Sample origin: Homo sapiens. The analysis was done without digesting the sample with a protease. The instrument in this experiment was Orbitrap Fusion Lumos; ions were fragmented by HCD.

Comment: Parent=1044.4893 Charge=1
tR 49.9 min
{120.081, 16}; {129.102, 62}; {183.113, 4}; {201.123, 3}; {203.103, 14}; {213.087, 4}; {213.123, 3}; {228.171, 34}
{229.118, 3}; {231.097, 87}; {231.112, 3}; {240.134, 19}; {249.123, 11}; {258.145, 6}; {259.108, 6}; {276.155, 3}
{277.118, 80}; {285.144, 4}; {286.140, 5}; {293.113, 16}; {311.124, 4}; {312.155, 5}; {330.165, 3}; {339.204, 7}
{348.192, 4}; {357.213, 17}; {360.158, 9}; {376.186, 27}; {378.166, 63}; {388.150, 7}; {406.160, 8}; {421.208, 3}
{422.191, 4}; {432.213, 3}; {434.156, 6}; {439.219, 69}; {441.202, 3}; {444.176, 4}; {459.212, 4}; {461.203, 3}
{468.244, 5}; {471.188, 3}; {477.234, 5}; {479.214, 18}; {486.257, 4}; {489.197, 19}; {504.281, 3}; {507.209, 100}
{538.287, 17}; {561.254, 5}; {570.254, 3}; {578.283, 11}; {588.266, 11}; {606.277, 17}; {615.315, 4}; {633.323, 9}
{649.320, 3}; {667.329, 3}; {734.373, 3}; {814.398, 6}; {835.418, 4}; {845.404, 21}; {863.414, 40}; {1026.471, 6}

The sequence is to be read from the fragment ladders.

Neutral mass 1043.482 Da (precursor m/z 1044.4893, 1+).

Series: y; read from: C-terminus; start: water plus a proton (19.018):
y2 311.124: +292.106 = a gap, perhaps E + Y
y3 439.219: +128.095 = K
y4 538.287: +99.068 = V
y5 667.329: +129.042 = E
y6 814.398: +147.069 = F
Last y -> MH+ (whole peptide): 230.09 = a gap, perhaps E + T, or M + V

b-ion series, N-terminus onward, starting at 1.007 (a proton):
b2 231.097: +230.090 = a gap, perhaps E + T, or M + V
b3 378.166: +147.069 = F
b4 507.209: +129.043 = E
b5 606.277: +99.068 = V
b6 734.373: +128.096 = K
b7 863.414: +129.041 = E
Remainder from the last b ion to MH+ minus water: 163.06 = Y

Sequence with mass gaps: [230.090 Da]FEVKEY.

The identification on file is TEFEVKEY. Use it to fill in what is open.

The gap of 230.090 is TE, calculated 230.090.
Total: 1043.481 Da calculated, 1043.482 Da from the precursor.

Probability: 99%
What each peak is: 311.124 = y2 | 439.219 = y3 | 538.287 = y4 | 667.329 = y5 | 814.398 = y6 | 231.097 = b2 | 378.166 = b3 | 507.209 = b4 | 606.277 = b5 | 734.373 = b6 | 863.414 = b7 | 293.113 = y2-H2O | 421.208 = y3-H2O | 649.320 = y5-H2O | 489.197 = b4-H2O | 588.266 = b5-H2O | 845.404 = b7-H2O | 203.103 = a2 | 479.214 = a4 | 578.283 = a5 | 835.418 = a7 | 1026.471 = parent-H2O | 201.123 = int(EV-CO) | 228.171 = int(VK) | 229.118 = int(EV) | 240.134 = int(KE-H2O) | 249.123 = int(EF-CO) | 258.145 = int(KE) | 259.108 = int(EF-H2O) | 277.118 = int(EF) | 339.204 = int(EVK-H2O) | 357.213 = int(EVK) | 376.186 = int(FEV) | 388.150 = int(EFE-H2O) | 406.160 = int(EFE) | 486.257 = int(EVKE) | 504.281 = int(FEVK) | 120.081 = F immonium